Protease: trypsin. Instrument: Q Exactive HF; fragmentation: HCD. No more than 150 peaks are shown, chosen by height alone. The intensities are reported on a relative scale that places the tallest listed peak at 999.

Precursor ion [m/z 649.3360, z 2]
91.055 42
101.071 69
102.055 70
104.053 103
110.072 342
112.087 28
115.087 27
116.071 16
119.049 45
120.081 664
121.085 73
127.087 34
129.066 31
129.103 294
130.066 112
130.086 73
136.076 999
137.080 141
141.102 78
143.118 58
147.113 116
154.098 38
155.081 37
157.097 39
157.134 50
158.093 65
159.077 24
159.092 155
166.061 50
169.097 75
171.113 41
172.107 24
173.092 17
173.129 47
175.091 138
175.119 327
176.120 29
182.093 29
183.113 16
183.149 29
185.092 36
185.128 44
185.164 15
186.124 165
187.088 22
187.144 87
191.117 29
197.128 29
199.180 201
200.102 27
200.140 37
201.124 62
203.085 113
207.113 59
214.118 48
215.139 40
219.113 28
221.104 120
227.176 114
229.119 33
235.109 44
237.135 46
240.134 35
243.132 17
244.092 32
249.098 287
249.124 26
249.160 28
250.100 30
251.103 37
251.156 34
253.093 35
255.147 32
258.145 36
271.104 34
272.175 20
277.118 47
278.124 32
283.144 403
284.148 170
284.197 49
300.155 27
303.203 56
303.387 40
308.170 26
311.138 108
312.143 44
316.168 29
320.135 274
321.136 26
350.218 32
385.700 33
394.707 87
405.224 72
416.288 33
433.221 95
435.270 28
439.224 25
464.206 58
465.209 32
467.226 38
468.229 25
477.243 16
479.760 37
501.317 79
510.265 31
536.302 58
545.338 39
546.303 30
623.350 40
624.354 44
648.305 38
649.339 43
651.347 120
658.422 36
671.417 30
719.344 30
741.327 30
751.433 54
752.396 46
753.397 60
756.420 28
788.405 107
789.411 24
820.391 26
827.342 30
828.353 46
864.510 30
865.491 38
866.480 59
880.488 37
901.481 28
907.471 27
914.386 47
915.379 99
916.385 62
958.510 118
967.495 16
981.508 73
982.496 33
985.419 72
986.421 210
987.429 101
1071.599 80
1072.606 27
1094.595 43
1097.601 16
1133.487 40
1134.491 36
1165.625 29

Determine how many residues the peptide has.
Length: 11 residues.

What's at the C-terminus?
R (arginine).

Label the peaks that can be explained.
imm(E) (102.055); imm(R-NH3) (112.087); imm(F) (120.081); imm(F) M+1 (121.085); imm(Y) (136.076); imm(Y) M+1 (137.080); a2 (143.118); y1-NH3 (158.093); b2 (171.113); y1 (175.119); y1 M+1 (176.120); b3 (284.197); y3 (439.224); y4 (510.265); y5 (623.350); precursor^2 (649.339); y6 (752.396); b7 (788.405); b7 M+1 (789.411)

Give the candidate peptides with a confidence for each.
LGLDFEIATYR, 0.99

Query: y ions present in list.
y1, y3, y4, y5 and y6.